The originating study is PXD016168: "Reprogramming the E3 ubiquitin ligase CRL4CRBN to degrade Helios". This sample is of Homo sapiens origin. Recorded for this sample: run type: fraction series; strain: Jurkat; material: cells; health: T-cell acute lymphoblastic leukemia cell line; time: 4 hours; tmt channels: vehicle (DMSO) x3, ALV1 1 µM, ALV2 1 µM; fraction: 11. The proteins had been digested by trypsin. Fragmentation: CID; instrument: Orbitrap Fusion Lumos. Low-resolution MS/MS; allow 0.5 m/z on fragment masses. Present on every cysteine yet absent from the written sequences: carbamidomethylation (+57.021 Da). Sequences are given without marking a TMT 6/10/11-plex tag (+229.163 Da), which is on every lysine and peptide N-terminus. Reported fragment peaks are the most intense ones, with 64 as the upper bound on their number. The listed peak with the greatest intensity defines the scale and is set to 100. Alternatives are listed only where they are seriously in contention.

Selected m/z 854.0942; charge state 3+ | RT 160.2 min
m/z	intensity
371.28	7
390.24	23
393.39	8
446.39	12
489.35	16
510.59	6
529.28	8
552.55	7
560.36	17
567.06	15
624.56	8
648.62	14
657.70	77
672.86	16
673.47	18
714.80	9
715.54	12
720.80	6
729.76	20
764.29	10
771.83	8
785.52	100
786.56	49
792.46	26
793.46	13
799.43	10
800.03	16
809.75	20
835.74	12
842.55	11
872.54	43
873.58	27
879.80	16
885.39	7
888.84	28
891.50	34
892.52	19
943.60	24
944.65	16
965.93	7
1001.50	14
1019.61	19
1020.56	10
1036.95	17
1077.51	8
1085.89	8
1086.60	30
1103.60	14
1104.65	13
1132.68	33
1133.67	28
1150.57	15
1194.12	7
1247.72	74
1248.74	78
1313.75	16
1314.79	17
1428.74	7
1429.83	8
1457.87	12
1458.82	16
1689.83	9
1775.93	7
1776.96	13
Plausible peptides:
* DGADGFVQLDPLCASPGAAVGASR (99%)
PTMs: only the fixed ones; Formula: C106[13C]4H175N30[15N]O37S; Precursor error: +0.7 ppm; Share of listed intensity explained: 72%; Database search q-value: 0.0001; Source protein: ATPase family gene 2 protein homolog B (AFG2B, Q9BVQ7); Taxon: Homo sapiens; Order not fixed by the main ion series: D1-F6, P11-L12, P16-A18, G21-R24
Annotated peaks:
371.28	7	?
390.24	23	y4
393.39	8	y9(2+)
446.39	12	b7(2+)
489.35	16	y5
510.59	6	?
529.28	8	?
552.55	7	y12(2+)
560.36	17	y6
567.06	15	b9(2+)
624.56	8	b10(2+)
648.62	14	y14-H2O(2+)
657.70	77	y14(2+)
672.86	16	?
673.47	18	?
714.80	9	y15(2+)
715.54	12	?
720.80	6	?
729.76	20	b12(2+)
764.29	10	?
771.83	8	y16(2+)
785.52	100	y9
786.56	49	y9+i
792.46	26	b6
793.46	13	b6+i
799.43	10	?
800.03	16	?
809.75	20	b13(2+)
835.74	12	y17(2+)
842.55	11	?
872.54	43	y10
873.58	27	y10+i
879.80	16	b15-H2O(2+)
885.39	7	y18(2+)
888.84	28	b15(2+)
891.50	34	b7
892.52	19	b7+i
943.60	24	y11
944.65	16	y11+i
965.93	7	?
1001.50	14	?
1019.61	19	b8
1020.56	10	b8+i
1036.95	17	b19(2+)
1077.51	8	?
1085.89	8	?
1086.60	30	?
1103.60	14	y12
1104.65	13	y12+i
1132.68	33	b9
1133.67	28	b9+i
1150.57	15	?
1194.12	7	?
1247.72	74	b10
1248.74	78	?
1313.75	16	y14
1314.79	17	?
1428.74	7	y15
1429.83	8	?
1457.87	12	b12
1458.82	16	?
1689.83	9	?
1775.93	7	b15
1776.96	13	?